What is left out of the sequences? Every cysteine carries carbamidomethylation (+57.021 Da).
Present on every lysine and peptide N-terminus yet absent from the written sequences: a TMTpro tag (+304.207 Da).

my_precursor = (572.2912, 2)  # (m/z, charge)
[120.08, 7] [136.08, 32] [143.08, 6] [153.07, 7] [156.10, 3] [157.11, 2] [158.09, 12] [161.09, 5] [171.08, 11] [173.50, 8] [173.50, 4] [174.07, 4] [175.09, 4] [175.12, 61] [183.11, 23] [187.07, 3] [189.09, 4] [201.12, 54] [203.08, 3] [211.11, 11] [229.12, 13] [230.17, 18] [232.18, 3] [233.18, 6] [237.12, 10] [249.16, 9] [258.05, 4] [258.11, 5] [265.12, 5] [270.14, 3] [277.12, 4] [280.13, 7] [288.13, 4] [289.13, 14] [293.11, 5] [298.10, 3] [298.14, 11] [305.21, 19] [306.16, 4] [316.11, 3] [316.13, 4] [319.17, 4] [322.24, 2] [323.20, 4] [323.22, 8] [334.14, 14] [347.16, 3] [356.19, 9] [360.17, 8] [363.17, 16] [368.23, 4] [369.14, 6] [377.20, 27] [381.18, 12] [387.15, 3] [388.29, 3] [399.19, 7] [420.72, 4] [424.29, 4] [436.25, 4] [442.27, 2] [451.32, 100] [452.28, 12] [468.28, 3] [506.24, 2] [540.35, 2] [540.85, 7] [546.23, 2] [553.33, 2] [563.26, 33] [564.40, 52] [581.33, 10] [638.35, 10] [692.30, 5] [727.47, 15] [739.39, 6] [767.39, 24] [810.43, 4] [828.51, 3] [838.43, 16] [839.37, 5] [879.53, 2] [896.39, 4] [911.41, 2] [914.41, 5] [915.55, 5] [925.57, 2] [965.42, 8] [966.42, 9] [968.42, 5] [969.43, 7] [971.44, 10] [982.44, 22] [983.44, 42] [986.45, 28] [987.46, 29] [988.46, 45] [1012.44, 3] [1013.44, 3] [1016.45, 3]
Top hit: FEGEAMR - secure
Mods: only the fixed ones
Monoisotopic mass: 1142.5715 Da
Error: -3.2 ppm
Order not fixed by the main ion series: none
Annotation: 175.12: y(1), 306.16: y(2), 377.20: y(3), 506.24: y(4), 563.26: y(5), 692.30: y(6), 452.28: b(1), 581.33: b(2), 638.35: b(3), 767.39: b(4), 838.43: b(5), 157.11: y(1)-H2O, 158.09: y(1)-NH3, 289.13: y(2)-NH3, 360.17: y(3)-NH3, 546.23: y(5)-NH3, 424.29: a(1), 553.33: a(2), 739.39: a(4), 810.43: a(5), 258.11: internal GEA, 298.10: internal EGE-H2O, 316.11: internal EGE, 387.15: internal EGEA, 120.08: imm. F, 305.21: whole tag

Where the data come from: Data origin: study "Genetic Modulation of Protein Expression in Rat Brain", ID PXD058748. The sample comes from Rattus norvegicus. The sample: material: whole brain. Enzyme: trypsin. MS instrument: Orbitrap Fusion | fragmentation: HCD.